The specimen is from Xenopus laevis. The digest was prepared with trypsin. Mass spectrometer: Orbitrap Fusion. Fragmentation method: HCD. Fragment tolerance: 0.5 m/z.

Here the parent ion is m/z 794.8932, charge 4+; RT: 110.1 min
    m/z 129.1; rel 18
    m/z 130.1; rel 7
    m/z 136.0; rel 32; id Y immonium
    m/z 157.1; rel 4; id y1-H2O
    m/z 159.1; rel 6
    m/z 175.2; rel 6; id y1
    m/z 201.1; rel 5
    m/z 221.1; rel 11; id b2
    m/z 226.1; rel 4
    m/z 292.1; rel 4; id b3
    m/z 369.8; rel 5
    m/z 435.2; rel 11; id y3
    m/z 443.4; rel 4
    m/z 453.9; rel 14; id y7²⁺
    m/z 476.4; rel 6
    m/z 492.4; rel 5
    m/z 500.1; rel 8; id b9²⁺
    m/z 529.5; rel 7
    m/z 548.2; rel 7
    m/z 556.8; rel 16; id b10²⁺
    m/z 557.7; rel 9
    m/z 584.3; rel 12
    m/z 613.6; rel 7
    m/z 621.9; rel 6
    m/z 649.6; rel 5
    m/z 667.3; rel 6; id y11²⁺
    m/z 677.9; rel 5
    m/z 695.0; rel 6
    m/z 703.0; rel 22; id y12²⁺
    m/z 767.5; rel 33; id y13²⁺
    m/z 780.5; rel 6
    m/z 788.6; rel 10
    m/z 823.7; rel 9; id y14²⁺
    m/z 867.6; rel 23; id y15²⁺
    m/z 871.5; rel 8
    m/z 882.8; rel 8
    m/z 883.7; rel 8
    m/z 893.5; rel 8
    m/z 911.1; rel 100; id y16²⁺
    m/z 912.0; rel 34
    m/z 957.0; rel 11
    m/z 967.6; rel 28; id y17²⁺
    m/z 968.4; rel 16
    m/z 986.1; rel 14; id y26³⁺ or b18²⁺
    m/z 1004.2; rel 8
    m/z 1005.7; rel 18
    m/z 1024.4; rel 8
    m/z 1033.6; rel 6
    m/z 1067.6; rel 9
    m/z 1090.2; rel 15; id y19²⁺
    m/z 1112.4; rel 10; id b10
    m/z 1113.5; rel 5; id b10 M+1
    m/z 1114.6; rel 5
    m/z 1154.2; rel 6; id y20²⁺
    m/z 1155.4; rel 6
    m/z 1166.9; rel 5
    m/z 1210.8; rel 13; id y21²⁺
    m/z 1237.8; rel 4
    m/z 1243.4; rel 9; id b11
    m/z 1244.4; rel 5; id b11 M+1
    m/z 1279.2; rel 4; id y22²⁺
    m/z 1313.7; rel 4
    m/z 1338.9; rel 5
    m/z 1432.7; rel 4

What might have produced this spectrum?
YGAQLSHIQNMISSLEAQLADLRSDMER - 99%